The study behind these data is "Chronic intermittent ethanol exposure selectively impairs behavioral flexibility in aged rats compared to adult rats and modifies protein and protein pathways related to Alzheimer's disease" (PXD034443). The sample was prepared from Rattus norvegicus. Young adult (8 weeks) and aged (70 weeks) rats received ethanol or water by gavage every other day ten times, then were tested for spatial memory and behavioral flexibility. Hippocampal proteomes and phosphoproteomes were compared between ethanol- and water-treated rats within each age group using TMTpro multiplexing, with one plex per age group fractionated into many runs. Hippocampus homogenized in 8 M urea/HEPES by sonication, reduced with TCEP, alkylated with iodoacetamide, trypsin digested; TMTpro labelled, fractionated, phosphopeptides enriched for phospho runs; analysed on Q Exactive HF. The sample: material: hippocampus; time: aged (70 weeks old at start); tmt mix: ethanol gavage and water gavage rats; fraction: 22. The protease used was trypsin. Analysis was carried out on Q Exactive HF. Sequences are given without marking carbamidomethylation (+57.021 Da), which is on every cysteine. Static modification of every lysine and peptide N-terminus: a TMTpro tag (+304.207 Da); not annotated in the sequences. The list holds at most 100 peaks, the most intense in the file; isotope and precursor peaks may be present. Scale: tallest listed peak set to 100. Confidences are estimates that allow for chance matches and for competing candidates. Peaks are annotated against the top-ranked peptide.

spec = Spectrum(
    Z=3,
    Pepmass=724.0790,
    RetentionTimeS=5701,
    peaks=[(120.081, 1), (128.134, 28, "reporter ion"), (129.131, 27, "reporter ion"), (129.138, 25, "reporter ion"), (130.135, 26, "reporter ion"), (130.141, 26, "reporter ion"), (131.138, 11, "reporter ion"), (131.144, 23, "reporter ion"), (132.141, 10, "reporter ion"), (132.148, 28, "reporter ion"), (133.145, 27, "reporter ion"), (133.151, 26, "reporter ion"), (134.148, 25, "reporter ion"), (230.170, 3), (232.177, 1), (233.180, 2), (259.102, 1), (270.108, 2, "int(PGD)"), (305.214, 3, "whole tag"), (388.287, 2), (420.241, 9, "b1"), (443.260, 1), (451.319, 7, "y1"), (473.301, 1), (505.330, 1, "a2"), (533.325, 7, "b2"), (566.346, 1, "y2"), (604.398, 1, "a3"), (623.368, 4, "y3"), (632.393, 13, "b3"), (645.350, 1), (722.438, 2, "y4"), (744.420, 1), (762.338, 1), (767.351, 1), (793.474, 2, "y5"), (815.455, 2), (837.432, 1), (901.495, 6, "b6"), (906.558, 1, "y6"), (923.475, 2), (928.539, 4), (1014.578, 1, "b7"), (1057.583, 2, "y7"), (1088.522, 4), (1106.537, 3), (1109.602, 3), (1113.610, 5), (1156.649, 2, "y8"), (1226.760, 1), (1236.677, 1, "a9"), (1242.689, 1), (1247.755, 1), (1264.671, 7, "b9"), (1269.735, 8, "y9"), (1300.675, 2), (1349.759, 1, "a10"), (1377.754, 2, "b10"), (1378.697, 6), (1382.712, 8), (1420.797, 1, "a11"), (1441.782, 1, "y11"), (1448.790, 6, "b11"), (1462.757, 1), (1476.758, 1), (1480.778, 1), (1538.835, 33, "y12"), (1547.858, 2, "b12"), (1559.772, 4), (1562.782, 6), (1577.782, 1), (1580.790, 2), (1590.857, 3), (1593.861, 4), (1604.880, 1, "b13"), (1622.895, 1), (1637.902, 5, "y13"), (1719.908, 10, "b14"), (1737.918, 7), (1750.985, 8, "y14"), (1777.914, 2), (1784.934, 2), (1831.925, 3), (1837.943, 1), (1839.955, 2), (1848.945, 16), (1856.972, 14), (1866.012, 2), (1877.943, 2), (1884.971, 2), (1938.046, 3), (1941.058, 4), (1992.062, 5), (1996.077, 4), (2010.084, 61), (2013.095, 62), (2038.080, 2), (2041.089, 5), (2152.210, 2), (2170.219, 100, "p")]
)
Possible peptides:
1) DIVPGDIVEIAVGDK plus a sodium ion in place of a proton (+21.982 Da), site not determined, 90%
Taxon: Rattus norvegicus